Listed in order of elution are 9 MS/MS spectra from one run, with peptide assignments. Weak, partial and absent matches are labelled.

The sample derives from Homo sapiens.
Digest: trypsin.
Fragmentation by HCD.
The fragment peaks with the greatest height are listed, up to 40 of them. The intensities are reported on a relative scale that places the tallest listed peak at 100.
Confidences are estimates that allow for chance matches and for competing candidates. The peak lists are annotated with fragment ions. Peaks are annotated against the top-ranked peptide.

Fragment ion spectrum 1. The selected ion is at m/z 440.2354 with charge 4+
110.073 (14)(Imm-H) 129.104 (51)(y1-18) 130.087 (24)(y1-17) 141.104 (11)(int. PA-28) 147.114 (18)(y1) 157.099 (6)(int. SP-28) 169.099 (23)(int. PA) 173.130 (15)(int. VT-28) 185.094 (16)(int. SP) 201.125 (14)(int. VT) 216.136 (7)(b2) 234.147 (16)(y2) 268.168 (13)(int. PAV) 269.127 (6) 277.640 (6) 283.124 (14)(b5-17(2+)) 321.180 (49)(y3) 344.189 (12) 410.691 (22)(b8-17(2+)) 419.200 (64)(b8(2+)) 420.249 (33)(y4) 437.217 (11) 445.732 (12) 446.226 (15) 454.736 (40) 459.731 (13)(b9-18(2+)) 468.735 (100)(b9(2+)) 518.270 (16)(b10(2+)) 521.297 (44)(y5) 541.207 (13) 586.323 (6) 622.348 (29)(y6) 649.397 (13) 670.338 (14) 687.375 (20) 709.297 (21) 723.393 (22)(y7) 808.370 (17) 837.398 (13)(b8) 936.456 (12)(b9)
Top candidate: KSDNHSPAVVTTTVSSK
Probability: 99%
Calculated mass: 1756.8955 Da
Precursor mass error: +9.6 ppm
Species: Homo sapiens
Precursor neutral mass: 1756.912 Da

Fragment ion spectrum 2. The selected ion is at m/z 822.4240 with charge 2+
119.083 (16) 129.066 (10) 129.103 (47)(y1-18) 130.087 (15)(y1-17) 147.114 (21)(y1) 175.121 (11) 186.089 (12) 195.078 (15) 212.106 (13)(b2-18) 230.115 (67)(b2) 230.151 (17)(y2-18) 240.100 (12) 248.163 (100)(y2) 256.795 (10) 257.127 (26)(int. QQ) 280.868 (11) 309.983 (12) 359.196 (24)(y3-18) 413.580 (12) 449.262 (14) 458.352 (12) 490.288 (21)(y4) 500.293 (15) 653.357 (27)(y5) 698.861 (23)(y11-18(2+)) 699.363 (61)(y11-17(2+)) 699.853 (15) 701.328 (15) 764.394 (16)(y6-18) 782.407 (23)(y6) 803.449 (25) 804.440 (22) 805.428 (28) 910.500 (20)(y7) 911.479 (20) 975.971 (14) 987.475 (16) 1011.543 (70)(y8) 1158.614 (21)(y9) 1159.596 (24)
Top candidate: TQQQFTKEYLETK
Probability: 99%
Calculated mass: 1642.8203 Da
Precursor mass error: +8.0 ppm
Species: Homo sapiens
Precursor neutral mass: 1642.833 Da

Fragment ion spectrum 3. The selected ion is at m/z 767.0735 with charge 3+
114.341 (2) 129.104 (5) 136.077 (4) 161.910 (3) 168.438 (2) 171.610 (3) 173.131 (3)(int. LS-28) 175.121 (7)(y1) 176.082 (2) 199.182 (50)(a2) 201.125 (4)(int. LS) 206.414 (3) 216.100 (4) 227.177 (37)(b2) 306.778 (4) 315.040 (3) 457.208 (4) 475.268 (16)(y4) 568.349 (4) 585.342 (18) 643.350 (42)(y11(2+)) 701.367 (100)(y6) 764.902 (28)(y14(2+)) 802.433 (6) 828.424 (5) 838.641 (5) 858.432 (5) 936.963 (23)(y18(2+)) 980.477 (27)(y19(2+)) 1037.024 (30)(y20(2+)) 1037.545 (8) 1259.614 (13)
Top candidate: LLLSGTADGADLRTVDPETQAR
Probability: 90%
Calculated mass: 2298.1816 Da
Precursor mass error: +7.4 ppm
Species: Homo sapiens
Precursor neutral mass: 2298.199 Da

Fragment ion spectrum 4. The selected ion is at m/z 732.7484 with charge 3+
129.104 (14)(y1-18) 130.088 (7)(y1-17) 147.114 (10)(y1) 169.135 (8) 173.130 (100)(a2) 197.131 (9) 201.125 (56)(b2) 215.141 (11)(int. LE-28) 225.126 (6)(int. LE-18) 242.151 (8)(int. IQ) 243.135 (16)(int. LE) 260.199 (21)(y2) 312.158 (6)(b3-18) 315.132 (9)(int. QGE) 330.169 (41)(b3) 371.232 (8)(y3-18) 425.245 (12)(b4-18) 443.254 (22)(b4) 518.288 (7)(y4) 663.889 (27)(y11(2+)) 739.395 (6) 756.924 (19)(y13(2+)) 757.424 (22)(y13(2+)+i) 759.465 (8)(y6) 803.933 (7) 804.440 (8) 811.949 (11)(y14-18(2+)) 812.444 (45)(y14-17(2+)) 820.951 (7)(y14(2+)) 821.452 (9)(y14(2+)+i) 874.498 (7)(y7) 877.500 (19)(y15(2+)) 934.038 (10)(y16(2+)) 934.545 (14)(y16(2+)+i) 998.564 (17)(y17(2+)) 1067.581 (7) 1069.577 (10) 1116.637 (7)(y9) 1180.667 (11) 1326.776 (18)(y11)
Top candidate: SLELIQGEPLNKDKIEELK
Probability: 99%
Calculated mass: 2195.2049 Da
Precursor mass error: +8.4 ppm
Species: Homo sapiens
Precursor neutral mass: 2195.223 Da

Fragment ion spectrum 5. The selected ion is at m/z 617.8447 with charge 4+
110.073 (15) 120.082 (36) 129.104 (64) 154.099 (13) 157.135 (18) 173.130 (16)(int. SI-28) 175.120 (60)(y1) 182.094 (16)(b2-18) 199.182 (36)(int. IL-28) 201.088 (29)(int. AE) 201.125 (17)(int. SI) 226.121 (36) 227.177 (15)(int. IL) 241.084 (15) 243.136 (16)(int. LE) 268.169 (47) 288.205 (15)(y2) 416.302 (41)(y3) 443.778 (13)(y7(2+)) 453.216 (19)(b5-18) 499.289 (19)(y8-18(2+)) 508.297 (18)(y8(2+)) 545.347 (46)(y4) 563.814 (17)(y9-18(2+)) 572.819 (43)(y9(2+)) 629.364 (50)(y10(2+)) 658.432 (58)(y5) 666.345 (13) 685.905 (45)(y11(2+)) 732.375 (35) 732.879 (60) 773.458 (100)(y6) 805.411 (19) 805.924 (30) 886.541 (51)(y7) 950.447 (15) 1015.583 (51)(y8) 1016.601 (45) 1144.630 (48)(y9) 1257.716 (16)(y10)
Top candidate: QAAEANKNASILLEELDLEKLR
Probability: 99%
Calculated mass: 2467.3282 Da
Precursor mass error: +8.7 ppm
Species: Homo sapiens
Precursor neutral mass: 2467.350 Da

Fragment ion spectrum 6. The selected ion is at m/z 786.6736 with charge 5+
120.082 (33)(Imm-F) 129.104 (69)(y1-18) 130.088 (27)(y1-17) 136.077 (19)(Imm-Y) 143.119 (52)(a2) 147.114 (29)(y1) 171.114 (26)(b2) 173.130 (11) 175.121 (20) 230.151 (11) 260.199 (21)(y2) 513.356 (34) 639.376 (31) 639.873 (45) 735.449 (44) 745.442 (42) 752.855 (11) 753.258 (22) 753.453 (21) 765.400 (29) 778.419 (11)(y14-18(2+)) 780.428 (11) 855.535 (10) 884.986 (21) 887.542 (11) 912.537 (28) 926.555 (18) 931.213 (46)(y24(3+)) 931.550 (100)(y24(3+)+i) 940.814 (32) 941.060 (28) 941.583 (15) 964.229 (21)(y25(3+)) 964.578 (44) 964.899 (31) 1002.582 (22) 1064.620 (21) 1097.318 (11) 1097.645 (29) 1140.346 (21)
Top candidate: AVITKKVADLVGFLLLKYRAREPVTKAEMLESVIK
Probability: 60%
Precursor neutral mass: 3928.332 Da

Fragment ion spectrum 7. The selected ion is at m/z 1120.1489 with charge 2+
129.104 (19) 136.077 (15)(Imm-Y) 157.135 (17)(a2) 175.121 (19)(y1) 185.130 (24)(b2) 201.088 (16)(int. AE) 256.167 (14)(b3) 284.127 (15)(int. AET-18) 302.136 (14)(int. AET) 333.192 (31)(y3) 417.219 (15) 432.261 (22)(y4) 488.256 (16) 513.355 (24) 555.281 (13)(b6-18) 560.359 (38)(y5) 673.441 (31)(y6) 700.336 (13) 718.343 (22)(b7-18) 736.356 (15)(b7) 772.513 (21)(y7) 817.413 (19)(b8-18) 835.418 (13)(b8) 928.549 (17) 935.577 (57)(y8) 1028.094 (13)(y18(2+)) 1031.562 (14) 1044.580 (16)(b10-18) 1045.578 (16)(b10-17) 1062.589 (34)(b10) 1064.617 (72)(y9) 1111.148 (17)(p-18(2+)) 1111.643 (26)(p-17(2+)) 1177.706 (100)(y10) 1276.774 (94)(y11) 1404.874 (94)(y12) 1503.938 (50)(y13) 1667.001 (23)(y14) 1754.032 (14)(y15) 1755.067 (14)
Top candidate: ALAETSYVKVLEYVIKVSAR
Probability: 99%
Calculated mass: 2238.2624 Da
Precursor mass error: +9.3 ppm
Species: Homo sapiens
Precursor neutral mass: 2238.283 Da

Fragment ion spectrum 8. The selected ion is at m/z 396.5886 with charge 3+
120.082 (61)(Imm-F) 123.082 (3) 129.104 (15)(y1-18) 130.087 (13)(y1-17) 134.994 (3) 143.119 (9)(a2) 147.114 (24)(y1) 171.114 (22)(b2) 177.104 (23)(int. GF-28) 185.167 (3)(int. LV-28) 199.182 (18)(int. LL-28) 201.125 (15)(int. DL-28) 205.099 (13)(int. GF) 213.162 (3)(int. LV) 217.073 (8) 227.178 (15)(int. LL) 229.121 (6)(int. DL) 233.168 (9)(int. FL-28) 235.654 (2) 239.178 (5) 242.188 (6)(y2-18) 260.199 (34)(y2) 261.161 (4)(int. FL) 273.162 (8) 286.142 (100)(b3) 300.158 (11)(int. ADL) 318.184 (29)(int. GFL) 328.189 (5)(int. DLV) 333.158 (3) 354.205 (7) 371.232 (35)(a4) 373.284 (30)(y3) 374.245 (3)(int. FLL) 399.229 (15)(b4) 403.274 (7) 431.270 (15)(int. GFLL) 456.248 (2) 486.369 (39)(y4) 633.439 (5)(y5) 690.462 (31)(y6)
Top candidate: VADLVGFLLLK
Probability: 99%
Calculated mass: 1186.7325 Da
Precursor mass error: +9.6 ppm
Species: Homo sapiens
Precursor neutral mass: 1186.744 Da

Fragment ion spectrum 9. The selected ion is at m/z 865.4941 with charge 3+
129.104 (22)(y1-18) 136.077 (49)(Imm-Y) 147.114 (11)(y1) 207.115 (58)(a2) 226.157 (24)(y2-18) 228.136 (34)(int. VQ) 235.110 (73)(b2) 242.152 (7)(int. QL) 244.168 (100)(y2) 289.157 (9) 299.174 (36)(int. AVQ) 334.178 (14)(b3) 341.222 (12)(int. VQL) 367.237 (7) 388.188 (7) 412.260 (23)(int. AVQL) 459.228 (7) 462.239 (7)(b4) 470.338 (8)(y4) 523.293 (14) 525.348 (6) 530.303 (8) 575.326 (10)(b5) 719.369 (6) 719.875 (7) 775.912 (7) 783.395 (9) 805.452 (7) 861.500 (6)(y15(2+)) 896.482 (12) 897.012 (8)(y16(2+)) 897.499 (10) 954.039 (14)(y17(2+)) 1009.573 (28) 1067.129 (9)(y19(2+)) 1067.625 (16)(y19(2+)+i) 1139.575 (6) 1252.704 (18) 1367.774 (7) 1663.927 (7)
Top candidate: YAVQLINALIQDPAKELEDLIPK
Probability: 99%
Calculated mass: 2593.4367 Da
Precursor mass error: +9.2 ppm
Species: Homo sapiens
Precursor neutral mass: 2593.460 Da